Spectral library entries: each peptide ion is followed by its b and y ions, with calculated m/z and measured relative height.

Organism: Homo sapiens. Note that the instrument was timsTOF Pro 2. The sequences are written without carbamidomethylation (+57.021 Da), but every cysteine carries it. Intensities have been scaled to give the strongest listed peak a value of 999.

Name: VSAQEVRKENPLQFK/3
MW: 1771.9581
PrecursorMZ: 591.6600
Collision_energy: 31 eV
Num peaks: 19
294.181 686 y2
386.203 425 b4
422.240 783 y3
514.280 410 b9 2+
515.246 67 b5
571.302 835 b10 2+
580.333 589 y9 2+
619.828 842 b11 2+
632.377 507 y5
676.370 999 b12 2+
694.388 559 y11 2+
740.399 440 b13 2+
746.420 67 y6
758.418 820 y12 2+
770.416 515 b7
793.936 753 y13 2+
813.934 753 b14 2+
837.452 835 y14 2+
898.510 216 b8

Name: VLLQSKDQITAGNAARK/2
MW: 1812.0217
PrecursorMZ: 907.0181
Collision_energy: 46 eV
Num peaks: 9
326.244 506 b3
541.334 278 b5
784.456 266 b7
788.437 860 y8
901.521 632 y9
912.515 708 b8
1025.599 594 b9
1029.580 999 y10
1144.607 468 y11

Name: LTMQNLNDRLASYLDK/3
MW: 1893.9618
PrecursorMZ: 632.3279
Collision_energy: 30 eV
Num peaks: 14
262.140 183 y2
474.238 225 b4
538.287 487 y4
597.809 774 y10 2+
625.319 329 y5
701.365 225 b6
711.373 999 y12 2+
775.402 451 y13 2+
809.440 305 y7
840.922 938 y14 2+
891.446 652 y15 2+
930.435 487 b8
1080.568 177 y9
1194.611 55 y10

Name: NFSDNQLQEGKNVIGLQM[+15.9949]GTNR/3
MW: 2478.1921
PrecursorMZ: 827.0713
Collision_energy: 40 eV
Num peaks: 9
594.266 207 y5
688.315 637 b12 2+
722.325 999 y6
819.363 252 b7
830.925 696 y15 2+
1005.515 318 y9
1066.032 607 y19 2+
1109.548 377 y20 2+
1133.486 377 b10

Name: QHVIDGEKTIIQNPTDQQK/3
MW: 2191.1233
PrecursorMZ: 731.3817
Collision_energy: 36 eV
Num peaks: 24
266.125 448 b2
365.193 491 b3
403.230 525 y3
536.275 603 y9 2+
561.301 603 b10 2+
619.305 568 y5
681.872 999 b12 2+
716.357 172 y6
738.894 836 b13 2+
779.368 698 b7
800.420 715 y14 2+
830.400 956 y7
837.944 422 b15 2+
857.934 594 y15 2+
895.458 344 b16 2+
914.476 568 y16 2+
958.459 637 y8
959.487 853 b17 2+
964.010 887 y17 2+
1023.516 663 b18 2+
1071.543 629 y9
1184.627 517 y10
1285.675 103 y11
1476.781 310 b13

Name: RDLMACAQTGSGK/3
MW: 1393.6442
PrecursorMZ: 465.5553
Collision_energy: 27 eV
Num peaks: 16
291.166 217 y3
294.152 336 b5 2+
348.188 197 y4
385.219 999 b3
440.203 310 y9 2+
449.235 611 y5
516.260 342 b4
524.239 621 b9 2+
577.294 539 y6
587.297 575 b5
648.331 409 y7
747.328 248 b6
808.362 135 y8
818.365 212 b7
879.399 466 y9
1047.471 269 b9

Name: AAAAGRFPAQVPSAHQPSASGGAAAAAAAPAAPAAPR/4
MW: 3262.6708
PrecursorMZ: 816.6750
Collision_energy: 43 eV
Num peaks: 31
272.172 467 y2
371.703 517 b8 2+
375.716 999 y8 2+
411.235 229 y9 2+
471.251 561 b10 2+
511.299 288 y5
520.785 572 b11 2+
582.336 626 y6
645.347 45 b7
653.373 214 y7
742.399 94 b8
750.426 899 y8
780.905 457 b16 2+
813.437 234 b9
821.463 522 y9
892.500 298 y10
908.466 542 b19 2+
941.495 109 b10
951.982 308 b20 2+
963.537 124 y11
980.493 373 b21 2+
1009.004 716 b22 2+
1034.574 144 y12
1040.564 273 b11
1044.522 393 b23 2+
1080.041 557 b24 2+
1115.559 353 b25 2+
1151.078 388 b26 2+
1186.596 313 b27 2+
1222.115 472 b28 2+
1257.633 313 b29 2+

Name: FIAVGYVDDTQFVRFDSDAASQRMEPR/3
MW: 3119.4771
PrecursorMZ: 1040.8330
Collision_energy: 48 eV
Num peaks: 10
272.172 626 y2
523.264 999 y9 2+
624.294 817 y11 2+
980.472 365 b9
1045.521 198 y9
1235.574 531 y21 2+
1345.617 571 y23 2+
1395.151 571 y24 2+
1425.164 626 b25 2+
1430.670 531 y25 2+

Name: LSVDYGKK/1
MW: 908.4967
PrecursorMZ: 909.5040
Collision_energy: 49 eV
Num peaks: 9
275.208 623 y2
332.229 895 y3
415.219 431 b4
495.293 647 y4
610.320 296 y5
635.304 376 b6
709.388 512 y6
763.398 999 b7
796.420 80 y7

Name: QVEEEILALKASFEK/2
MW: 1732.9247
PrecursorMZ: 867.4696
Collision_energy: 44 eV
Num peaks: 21
228.134 481 b2
357.177 704 b3
423.224 467 y3
486.219 496 b4
510.256 323 y4
581.293 597 y5
615.262 999 b5
709.388 453 y6
728.346 589 b6
822.472 323 y7
841.430 589 b7
893.509 582 y8
912.467 431 b8
1006.593 913 y9
1025.551 431 b9
1119.677 704 y10
1248.720 144 y11
1311.715 639 b12
1377.762 503 y12
1458.784 165 b13
1506.805 72 y13

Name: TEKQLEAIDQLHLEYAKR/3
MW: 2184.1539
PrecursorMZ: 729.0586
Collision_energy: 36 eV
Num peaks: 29
231.098 536 b2
359.193 547 b3
458.754 547 y7 2+
487.251 289 b4
537.314 520 y4
579.325 458 y9 2+
600.335 384 b5
635.338 536 b11 2+
636.838 300 y10 2+
666.357 368 y5
693.380 458 y11 2+
703.867 415 b12 2+
728.899 999 y12 2+
729.378 400 b6
779.441 105 y6
793.420 452 y13 2+
800.415 152 b7
849.962 184 y14 2+
913.499 300 b8
913.992 494 y15 2+
916.500 505 y7
978.039 473 y16 2+
1006.028 226 b17 2+
1028.526 458 b9
1029.584 310 y8
1157.643 263 y9
1269.668 258 b11
1272.670 226 y10
1456.791 415 y12

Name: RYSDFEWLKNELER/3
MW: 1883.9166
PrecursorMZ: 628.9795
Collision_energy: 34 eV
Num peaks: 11
522.231 927 b4
546.288 867 y4
549.256 999 b8 2+
660.331 759 y5
669.299 710 b5
670.325 842 b10 2+
788.426 698 y6
798.342 770 b6
901.510 493 y7
984.421 493 b7
1216.632 433 y9